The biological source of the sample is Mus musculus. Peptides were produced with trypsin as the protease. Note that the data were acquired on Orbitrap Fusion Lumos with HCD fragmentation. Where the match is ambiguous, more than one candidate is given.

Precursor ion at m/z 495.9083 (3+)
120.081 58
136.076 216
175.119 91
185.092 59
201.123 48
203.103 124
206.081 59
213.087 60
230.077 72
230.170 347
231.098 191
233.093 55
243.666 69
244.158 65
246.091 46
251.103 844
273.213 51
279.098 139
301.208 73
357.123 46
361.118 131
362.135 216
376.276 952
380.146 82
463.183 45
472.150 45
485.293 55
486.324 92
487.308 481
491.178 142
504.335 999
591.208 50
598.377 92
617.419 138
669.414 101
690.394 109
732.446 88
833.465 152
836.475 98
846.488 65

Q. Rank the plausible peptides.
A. DYTEMNDLQK(+229.16)
How sure: 0.99

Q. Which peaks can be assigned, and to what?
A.
- y(1), 376.28
- y(2), 504.34
- y(3), 617.42
- y(4), 732.45
- y(5), 846.49
- b(2), 279.10
- b(3), 380.15
- y(2)-H2O, 486.32
- y(2)-NH3, 487.31
- y(2)-NH3^2+, 244.16
- b(3)-H2O, 362.14
- b(4)-H2O, 491.18
- a(2), 251.10
- internal-TE-CO, 203.10
- internal-TE-H2O, 213.09
- internal-ND, 230.08
- internal-TE, 231.10
- internal-MN, 246.09
- internal-MND, 361.12
- Y immonium, 136.08
- tag ion, 230.17

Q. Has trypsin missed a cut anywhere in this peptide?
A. None were missed.

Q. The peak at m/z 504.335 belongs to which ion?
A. m/z 504.335 is labelled y(2), which refers to the last 2 residues (QK), charge 1+.

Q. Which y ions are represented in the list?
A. y1, y2, y3, y4 and y5.

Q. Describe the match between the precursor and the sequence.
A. Expected m/z 495.9079; deviation +0.7 ppm.